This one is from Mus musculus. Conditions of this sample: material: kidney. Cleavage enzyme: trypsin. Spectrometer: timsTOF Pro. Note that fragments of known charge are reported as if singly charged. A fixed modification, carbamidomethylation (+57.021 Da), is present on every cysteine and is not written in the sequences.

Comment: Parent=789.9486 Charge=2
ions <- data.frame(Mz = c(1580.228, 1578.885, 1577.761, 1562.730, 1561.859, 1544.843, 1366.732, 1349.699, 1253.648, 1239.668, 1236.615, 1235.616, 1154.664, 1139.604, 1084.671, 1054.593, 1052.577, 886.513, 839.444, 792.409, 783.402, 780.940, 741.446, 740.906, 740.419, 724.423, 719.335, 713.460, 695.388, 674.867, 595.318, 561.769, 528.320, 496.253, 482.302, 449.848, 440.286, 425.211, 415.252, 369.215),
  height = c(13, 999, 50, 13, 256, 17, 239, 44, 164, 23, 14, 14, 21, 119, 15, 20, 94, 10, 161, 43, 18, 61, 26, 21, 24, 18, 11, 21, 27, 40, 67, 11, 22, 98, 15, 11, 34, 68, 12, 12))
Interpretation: VLLNSK(hib)GSVVASYR (high)
Elemental formula: C70H119N19O22; Share of listed intensity explained: 73%; Bonds covered: 9 of 13; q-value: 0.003; Protein match: Deaminated glutathione amidase (Nit1, Q8VDK1); Position in protein: 143-156; Protein's organism: Mus musculus; Measured neutral mass: 1577.883 Da; Termini: one end was not made by the enzyme
Marked peaks: 1578.885 = parent; 1366.732 = y12; 1253.648 = y11; 1139.604 = y10; 496.253 = y4; 1052.577 = y9; 425.211 = y3; 595.318 = y5; 780.940 = parent-H2O++; 1349.699 = y12-NH3; 674.867 = y12-H2O++; 440.286 = b4; 741.446 = b6; 740.419 = y13++; 1154.664 = b11; 724.423 = b6-NH3; 1236.615 = y11-NH3; 1235.616 = y11-H2O